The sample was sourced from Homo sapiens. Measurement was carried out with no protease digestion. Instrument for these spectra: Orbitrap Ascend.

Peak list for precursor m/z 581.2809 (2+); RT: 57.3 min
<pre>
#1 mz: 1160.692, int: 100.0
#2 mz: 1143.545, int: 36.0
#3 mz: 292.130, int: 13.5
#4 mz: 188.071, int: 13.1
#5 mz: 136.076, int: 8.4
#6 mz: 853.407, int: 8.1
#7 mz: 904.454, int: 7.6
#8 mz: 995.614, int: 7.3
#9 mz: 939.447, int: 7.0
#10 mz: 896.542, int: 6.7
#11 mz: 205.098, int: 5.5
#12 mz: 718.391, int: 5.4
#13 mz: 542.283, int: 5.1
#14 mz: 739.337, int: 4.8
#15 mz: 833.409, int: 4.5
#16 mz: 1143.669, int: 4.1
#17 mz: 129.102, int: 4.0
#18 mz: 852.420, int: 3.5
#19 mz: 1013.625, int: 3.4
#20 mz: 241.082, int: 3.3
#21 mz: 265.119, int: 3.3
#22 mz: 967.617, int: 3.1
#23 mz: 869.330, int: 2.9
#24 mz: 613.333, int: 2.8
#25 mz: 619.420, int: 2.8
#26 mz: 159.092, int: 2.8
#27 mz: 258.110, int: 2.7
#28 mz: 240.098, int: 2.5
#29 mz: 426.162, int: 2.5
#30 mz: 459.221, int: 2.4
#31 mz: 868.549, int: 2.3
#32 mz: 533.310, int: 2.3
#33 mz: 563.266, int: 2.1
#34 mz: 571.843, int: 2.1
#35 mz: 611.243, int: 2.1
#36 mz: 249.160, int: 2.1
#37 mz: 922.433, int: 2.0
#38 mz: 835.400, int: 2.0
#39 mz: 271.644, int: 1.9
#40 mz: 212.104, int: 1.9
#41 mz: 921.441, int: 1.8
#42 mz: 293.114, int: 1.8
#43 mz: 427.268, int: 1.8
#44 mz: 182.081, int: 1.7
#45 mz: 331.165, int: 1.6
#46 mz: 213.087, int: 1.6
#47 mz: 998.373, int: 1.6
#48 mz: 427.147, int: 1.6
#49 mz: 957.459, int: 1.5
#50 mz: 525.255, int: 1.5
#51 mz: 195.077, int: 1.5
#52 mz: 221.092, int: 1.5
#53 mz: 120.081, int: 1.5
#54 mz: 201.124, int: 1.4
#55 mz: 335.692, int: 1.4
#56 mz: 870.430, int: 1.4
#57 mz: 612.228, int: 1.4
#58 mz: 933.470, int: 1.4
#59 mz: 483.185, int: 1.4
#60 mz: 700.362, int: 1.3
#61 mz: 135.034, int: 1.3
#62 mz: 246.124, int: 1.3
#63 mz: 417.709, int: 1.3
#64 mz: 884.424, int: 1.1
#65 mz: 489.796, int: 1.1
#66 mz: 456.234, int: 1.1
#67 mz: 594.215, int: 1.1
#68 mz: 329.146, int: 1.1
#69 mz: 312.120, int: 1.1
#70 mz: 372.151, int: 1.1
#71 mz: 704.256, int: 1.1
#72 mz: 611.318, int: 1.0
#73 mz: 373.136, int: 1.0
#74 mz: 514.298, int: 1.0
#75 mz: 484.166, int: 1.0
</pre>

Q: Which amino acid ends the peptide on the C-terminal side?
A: That is tryptophan (W).

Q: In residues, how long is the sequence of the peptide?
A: The peptide has 10 residues.

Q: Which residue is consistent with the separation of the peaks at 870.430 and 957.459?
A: Peak-to-peak difference 87.029; matches serine (S), residue mass 87.032.

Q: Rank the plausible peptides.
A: QEADGQKISW, probability 0.99

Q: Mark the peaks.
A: 205.098 is y1, 292.130 is y2, 533.310 is y4, 718.391 is y6, 833.409 is y7, 904.454 is y8, 258.110 is b2, 329.146 is b3, 870.430 is b8, 957.459 is b9, 240.098 is b2-H2O, 241.082 is b2-NH3, 312.120 is b3-NH3, 426.162 is b4-H2O, 427.147 is b4-NH3, 483.185 is b5-H2O, 484.166 is b5-NH3, 611.243 is b6-H2O, 612.228 is b6-NH3, 739.337 is b7-H2O, 852.420 is b8-H2O, 853.407 is b8-NH3, 939.447 is b9-H2O, 372.151 is internal-ADGQ, 373.136 is internal-EADG, 427.268 is internal-GQKI, 159.092 is imm. W

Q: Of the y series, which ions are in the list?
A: y1, y2, y4, y6, y7 and y8.

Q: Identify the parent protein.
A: Putative phosphatidylinositol 4-kinase alpha-like protein P2 (PI4KAP2, A4QPH2), residues 302 to 311; number of other genes with the same peptide: 1.

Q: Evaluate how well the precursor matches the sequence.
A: Calc. m/z 581.2804, error +0.9 ppm.